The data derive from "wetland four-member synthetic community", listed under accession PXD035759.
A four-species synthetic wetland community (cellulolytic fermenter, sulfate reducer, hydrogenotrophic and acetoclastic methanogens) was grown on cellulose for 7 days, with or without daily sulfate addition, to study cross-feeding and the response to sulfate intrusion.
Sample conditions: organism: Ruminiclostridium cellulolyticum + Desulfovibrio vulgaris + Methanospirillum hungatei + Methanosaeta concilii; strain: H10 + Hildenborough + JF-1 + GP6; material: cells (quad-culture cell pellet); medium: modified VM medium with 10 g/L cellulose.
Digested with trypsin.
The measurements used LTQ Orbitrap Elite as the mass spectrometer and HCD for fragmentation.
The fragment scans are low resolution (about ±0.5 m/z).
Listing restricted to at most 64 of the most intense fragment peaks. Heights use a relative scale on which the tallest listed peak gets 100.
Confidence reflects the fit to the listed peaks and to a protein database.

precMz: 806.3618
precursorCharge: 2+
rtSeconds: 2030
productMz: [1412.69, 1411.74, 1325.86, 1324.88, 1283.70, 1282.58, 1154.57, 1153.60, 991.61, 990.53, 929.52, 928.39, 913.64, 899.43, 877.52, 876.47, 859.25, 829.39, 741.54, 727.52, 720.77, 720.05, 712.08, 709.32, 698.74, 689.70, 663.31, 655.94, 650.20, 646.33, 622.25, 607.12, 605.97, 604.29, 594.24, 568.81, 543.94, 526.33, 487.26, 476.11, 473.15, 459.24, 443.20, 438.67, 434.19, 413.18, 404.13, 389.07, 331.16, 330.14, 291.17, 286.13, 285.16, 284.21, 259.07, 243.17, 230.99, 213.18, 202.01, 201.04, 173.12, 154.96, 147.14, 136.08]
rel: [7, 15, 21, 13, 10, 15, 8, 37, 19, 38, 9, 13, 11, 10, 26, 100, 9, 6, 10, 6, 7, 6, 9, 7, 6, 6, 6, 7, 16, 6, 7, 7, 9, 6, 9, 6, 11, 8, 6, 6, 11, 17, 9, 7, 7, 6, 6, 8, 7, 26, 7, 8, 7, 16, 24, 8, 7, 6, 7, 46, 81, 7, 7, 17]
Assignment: SLEEYNPETDTWK [0.99]
Mods: none
Formula: C71H102N16O27
Precursor error: -0.6 ppm
Matched intensity: 59%
Protein: Kelch repeat protein (Ccel_0108, B8I4E2)
Species: Ruminiclostridium cellulolyticum
Neutral mass: 1610.709 Da
Peptide ends: one end was not made by the enzyme
Stretches of unproven order: S1-L2, P7-E8, T9-D10, T11-W12
Annotation:
* 136.08 = imm. Y
* 147.14 = y1
* 173.12 = a2
* 201.04 = b2
* 330.14 = b3
* 434.19 = y3
* 438.67 = y7^2
* 459.24 = b4
* 594.24 = a5
* 604.29 = b5-18
* 622.25 = b5
* 650.20 = y5
* 876.47 = y7
* 877.52 = y7 iso1
* 990.53 = y8
* 991.61 = y8 iso1
* 1153.60 = y9
* 1154.57 = y9 iso1
* 1282.58 = y10
* 1283.70 = y10 iso1
* 1411.74 = y11
* 1412.69 = y11 iso1